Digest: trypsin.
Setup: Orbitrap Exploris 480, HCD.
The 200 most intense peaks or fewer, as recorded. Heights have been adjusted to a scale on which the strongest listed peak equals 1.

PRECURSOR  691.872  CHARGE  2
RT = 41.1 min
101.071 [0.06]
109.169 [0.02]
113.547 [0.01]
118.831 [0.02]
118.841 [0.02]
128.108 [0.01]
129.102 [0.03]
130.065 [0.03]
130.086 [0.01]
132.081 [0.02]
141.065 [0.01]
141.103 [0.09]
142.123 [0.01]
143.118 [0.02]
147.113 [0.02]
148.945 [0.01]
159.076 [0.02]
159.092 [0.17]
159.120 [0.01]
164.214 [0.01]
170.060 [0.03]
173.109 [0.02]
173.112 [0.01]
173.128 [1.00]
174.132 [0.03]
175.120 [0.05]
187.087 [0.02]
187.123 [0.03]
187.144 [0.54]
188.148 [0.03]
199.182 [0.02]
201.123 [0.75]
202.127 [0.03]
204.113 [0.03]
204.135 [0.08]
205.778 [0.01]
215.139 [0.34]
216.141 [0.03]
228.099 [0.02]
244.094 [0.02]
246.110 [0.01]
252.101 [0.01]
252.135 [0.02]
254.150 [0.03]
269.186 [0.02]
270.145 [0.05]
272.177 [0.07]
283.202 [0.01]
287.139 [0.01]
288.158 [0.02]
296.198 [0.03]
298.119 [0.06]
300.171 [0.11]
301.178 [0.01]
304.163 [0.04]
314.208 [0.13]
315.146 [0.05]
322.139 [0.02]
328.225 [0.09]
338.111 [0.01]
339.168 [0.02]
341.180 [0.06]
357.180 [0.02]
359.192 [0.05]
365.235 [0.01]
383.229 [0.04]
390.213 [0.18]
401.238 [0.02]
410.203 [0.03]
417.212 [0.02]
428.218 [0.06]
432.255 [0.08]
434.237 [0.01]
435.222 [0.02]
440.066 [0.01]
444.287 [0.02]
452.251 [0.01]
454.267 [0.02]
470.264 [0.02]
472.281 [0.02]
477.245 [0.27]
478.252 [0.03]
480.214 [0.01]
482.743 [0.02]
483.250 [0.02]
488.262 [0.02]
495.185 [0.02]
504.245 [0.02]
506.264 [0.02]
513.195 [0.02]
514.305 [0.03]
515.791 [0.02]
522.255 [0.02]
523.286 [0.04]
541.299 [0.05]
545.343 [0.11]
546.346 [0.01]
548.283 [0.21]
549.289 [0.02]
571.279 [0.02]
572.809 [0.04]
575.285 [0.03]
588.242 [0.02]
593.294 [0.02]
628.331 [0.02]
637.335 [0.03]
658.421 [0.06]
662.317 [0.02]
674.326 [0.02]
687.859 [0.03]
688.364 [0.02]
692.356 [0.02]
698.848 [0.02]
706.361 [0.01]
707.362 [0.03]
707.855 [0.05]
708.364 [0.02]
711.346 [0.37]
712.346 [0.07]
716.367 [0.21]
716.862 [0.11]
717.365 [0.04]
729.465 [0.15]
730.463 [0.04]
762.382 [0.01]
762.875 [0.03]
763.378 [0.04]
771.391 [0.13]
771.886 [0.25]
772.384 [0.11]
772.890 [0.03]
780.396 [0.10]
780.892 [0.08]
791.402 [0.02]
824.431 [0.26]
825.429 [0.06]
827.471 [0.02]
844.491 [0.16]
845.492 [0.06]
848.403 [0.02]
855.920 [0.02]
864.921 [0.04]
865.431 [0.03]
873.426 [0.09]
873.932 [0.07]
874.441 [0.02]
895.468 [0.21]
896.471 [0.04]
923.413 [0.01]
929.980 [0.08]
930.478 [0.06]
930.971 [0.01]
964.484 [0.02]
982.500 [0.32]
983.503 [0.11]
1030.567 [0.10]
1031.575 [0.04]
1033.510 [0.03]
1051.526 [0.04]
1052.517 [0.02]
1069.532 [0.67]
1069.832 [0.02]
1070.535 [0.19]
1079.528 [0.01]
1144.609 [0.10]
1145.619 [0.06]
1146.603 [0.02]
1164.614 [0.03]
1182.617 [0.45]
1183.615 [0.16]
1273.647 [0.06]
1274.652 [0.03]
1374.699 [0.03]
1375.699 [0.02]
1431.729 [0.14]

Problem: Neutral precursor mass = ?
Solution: 1381.729 Da; that is (m/z − 1.00728) times 2.

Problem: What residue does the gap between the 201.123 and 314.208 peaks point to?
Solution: The spacing comes out at 113.085. That corresponds to leucine or isoleucine (L/I), residue mass 113.084.

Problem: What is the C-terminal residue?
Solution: Lysine [K].

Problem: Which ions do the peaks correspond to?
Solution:
129.102: y1-H2O
130.086: y1-NH3
141.065: SA-H2O internal
147.113: y1
159.076: SA internal
159.092: immonium W
173.128: a2
174.132: a2 M+1
201.123: b2
202.127: b2 M+1
204.135: y2
228.099: SSA-H2O internal
246.110: SSA internal
270.145: LSS-H2O internal
288.158: LSS internal
296.198: b3-H2O
314.208: b3
322.139: YAS internal
359.192: LSSA internal
383.229: b4-H2O
390.213: y3
401.238: b4
435.222: SALY internal
470.264: b5-H2O
477.245: y4
478.252: y4 M+1
541.299: b6-H2O
548.283: y5
549.289: y5 M+1
711.346: y6
712.346: y6 M+1
824.431: y7
825.429: y7 M+1
895.468: y8
896.471: y8 M+1
964.484: y9-H2O
982.500: y9
983.503: y9 M+1
1051.526: y10-H2O
1069.532: y10
1070.535: y10 M+1
1164.614: y11-H2O
1182.617: y11
1183.615: y11 M+1

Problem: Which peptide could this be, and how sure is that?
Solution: SILSSALYASWGK
Chance of being right: 0.99
Likely co-fragmented peptide: TILWQGTENWDALLKER, charge 3, m/z 691.70; its peaks: y1 175.120, b2 215.139, y2 304.163, b3 328.225, y3 432.255, b4 514.305, y4 545.343, y5 658.421, y6 729.465, y7 844.491, y8 1030.567, y9 1144.609, y10 1273.647, y11 1374.699, y12 1431.729